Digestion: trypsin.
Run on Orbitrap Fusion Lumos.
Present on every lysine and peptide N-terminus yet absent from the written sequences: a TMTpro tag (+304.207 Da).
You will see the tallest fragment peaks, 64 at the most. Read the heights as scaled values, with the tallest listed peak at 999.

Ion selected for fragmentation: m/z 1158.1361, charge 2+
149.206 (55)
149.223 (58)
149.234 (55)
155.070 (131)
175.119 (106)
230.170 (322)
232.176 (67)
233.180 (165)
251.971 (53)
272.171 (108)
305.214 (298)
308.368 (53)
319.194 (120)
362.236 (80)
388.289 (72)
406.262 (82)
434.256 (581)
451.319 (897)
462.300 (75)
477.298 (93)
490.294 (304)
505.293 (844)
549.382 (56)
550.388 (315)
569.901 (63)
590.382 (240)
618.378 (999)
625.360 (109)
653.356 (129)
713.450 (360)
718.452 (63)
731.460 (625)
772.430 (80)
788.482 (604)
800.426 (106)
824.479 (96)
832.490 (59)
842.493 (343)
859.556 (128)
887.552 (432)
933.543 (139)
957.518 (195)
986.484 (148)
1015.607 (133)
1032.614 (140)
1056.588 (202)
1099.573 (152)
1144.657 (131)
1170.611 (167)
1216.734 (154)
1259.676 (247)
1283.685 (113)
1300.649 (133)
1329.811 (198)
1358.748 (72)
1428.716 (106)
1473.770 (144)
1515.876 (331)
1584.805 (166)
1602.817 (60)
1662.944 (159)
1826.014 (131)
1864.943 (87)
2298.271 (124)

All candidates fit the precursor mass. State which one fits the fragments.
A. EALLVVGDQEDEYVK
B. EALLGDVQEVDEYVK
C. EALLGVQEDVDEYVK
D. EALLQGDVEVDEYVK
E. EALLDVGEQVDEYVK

Answer: C

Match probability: 99%
Interpreted peaks:
- 305.214: tag ion
- 406.262: a(1)
- 434.256: b(1)
- 451.319: y(1)
- 477.298: a(2)
- 505.293: b(2)
- 550.388: y(2)
- 590.382: a(3)
- 618.378: b(3)
- 713.450: y(3)
- 731.460: b(4)
- 788.482: b(5)
- 824.479: y(4)-H2O
- 842.493: y(4)
- 859.556: a(6)
- 887.552: b(6)
- 957.518: y(5)
- 1015.607: b(7)
- 1056.588: y(6)
- 1144.657: b(8)
- 1259.676: b(9)
- 1300.649: y(8)
- 1358.748: b(10)
- 1428.716: y(9)
- 1473.770: b(11)
- 1584.805: y(11)
- 1602.817: b(12)
- 1864.943: b(14)